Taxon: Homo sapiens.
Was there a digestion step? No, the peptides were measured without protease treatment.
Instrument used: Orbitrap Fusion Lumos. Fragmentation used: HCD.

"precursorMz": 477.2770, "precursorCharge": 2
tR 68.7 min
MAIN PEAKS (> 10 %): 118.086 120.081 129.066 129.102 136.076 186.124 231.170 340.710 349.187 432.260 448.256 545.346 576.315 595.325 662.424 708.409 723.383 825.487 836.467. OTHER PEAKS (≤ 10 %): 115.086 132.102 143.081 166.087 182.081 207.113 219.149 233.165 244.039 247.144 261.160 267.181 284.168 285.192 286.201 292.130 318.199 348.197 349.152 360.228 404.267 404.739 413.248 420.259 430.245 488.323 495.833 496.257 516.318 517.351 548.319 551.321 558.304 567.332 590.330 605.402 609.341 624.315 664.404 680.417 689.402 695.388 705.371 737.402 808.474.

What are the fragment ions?
118.09 = y1 | 120.08 = immonium F | 129.07 = b2 | 136.08 = immonium Y | 186.12 = int GK | 219.15 = int VF-CO | 231.17 = y2 | 233.17 = int FL-CO | 247.14 = int VF | 261.16 = int FL | 285.19 = int GKV | 292.13 = b3 | 349.15 = b4 | 349.19 = int YGK | 360.23 = y3-H2O | 404.74 = y7-NH3^2+ | 413.25 = y7^2+ | 432.26 = int GKVF | 448.26 = int YGKV | 488.32 = int KVFL | 548.32 = a6 | 558.30 = b6-H2O | 576.32 = b6 | 605.40 = y5 | 662.42 = y6 | 695.39 = a7 | 705.37 = b7-H2O | 723.38 = b7 | 808.47 = a8 | 825.49 = y7 | 836.47 = b8

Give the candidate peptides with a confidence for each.
GAYGKVFLV - 0.99

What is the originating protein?
Ribosomal protein S6 kinase alpha-4 (RPS6KA4, O75676), residues 42 to 50 (other genes whose proteins hold it: 1).

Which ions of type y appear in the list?
y1, y2, y5, y6 and y7.

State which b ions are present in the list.
b2, b3, b4, b6, b7 and b8.

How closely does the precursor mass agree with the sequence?
Theoretical m/z = 477.2764, thus error = +1.3 ppm.